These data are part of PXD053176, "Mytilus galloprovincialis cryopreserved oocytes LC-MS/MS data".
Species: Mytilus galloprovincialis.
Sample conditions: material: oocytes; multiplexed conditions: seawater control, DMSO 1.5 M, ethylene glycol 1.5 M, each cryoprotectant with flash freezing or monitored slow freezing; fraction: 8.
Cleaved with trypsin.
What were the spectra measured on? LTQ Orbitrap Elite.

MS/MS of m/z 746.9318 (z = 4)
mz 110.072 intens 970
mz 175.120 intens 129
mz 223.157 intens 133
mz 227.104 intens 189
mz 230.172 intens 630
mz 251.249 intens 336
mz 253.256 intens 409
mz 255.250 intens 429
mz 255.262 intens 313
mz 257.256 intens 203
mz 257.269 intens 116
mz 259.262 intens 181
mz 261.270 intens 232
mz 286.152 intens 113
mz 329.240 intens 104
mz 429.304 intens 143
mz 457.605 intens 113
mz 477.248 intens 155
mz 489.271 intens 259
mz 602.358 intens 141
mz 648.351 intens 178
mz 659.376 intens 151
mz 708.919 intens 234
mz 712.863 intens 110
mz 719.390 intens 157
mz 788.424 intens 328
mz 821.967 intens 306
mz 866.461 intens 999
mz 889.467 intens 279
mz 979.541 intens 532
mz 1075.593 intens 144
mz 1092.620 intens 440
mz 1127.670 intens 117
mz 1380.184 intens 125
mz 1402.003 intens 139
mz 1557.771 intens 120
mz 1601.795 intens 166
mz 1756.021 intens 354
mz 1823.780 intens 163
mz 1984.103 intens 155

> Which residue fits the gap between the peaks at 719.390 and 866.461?
A residue mass of 147.068, that of phenylalanine (F), matches the observed gap of 147.071.

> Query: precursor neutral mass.
2983.698 Da, i.e. (m/z − 1.00728) × 4.

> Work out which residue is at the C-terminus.
Arginine (R).

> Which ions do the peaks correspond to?
y1 +R: 175.120
y5: 648.351
y6 +A: 719.390
y7 +F: 866.461
y8 +I: 979.541
y9 +L: 1092.620
b1 +[TMT6plex]-V: 329.240
b2 +C[Carbamidomethyl]: 489.271
b3 +L: 602.358
b4 +G: 659.376
b5 +E: 788.424
b6 +T: 889.467
b9^2 +VAK[TMT6plex]: 708.919
b11^2 +PE: 821.967
b12 +L: 1756.021
y2-NH3: 286.152
y9-NH3: 1075.593
int. PE: 227.104
int. AK[TMT6plex]: 429.304
int. PELH: 477.248
imm. H: 110.072
intact tag: 230.172

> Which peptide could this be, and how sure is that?
[TMT6plex]-VC[Carbamidomethyl]LGETVAK[TMT6plex]PELHLIFATIMQR, secure

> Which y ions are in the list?
y1, y5, y6, y7, y8 and y9.